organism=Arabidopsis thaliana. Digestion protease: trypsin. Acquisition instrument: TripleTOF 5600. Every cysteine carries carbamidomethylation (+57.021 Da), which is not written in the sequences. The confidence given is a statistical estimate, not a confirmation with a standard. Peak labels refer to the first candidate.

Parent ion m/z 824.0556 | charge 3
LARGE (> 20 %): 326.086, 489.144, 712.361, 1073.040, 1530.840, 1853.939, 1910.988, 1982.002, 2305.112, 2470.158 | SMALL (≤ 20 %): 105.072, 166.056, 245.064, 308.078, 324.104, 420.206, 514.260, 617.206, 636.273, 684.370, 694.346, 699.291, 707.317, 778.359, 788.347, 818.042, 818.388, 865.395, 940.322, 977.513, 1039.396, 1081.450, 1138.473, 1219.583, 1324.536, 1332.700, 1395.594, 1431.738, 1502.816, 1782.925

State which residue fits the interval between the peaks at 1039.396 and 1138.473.
Here the gap is 99.077, a match for valine (V) with its residue mass of 99.068.

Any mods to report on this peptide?
Affirmative: oxidation on M23.

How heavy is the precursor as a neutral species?
In daltons, 2469.145, from (m/z − 1.00728) × 3.

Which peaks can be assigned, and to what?
166.056 is y1+ +M[Oxidation], 326.086 is y2+ +C, 489.144 is y3+ +Y, 617.206 is y5+ +GA, 940.322 is y8+ +HDA, 1039.396 is y9+ +V, 1138.473 is y10+ +V, 514.260 is b4+, 712.361 is b6+ +PT, 1219.583 is b12+, 1332.700 is b13+ +L, 1431.738 is b14+ +V, 1530.840 is b15+ +V, 1782.925 is b17+ +HD, 1853.939 is b18+ +A, 1910.988 is b19+ +G, 1982.002 is b20+ +A, 1073.040 is b21++ +Y, 2305.112 is b22+ +C, 694.346 is b6-H2O+, 684.370 is a6+, 818.042 is precursor-H2O+++, 818.388 is precursor-NH3+++, 2470.158 is precursor+, 324.104 is YC internal

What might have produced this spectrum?
DRELPTPPQGAGLVVHDAGAYCM[Oxidation] [99%]

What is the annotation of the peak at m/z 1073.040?
m/z 1073.040 represents b21++, namely the first 21 residues (DRELPTPPQGAGLVVHDAGAY), charge 2+.

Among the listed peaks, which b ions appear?
b4, b6, b12, b13, b14, b15, b17, b18, b19, b20, b21 and b22.